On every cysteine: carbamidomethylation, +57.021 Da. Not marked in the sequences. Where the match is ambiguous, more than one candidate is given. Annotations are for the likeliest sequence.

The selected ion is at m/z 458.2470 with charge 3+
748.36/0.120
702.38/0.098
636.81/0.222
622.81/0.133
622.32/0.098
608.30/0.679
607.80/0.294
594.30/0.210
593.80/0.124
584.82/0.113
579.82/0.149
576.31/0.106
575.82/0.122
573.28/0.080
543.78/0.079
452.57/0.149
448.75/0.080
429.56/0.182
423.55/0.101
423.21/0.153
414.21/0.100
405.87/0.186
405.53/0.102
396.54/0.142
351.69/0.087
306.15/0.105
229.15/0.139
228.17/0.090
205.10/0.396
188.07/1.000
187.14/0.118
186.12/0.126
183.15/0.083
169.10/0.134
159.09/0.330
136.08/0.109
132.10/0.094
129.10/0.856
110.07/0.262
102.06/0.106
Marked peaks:
  205.10 y1
  306.15 y2
  748.36 y7
  423.21 y8++
  573.28 y11++
  622.81 y12++
  228.17 b2
  584.82 b12++
  414.21 y8-H2O++
  575.82 b12-H2O++
  452.57 precursor-NH3+++
  102.06 imm. E
  159.09 imm. W
Likeliest peptide: KVKDGPGGKEATW - 99%
Modifications: none
Matched intensity: 25%
Backbone bonds with an ion: 6 of 12
Taxon: Homo sapiens
Neutral mass: 1371.719 Da

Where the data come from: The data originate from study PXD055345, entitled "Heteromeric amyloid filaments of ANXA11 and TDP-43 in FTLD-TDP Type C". Sampled organism(s): Homo sapiens. Sample conditions: material: prefrontal cortex, sarkosyl-insoluble filament extract; clinical group: FTLD-TDP type C; extract: sarkosyl-insoluble, chymotrypsin digest; fraction: 1. Proteolysis was carried out with chymotrypsin. The peptide ions were fragmented by HCD; the mass spectrometer was Q Exactive Plus.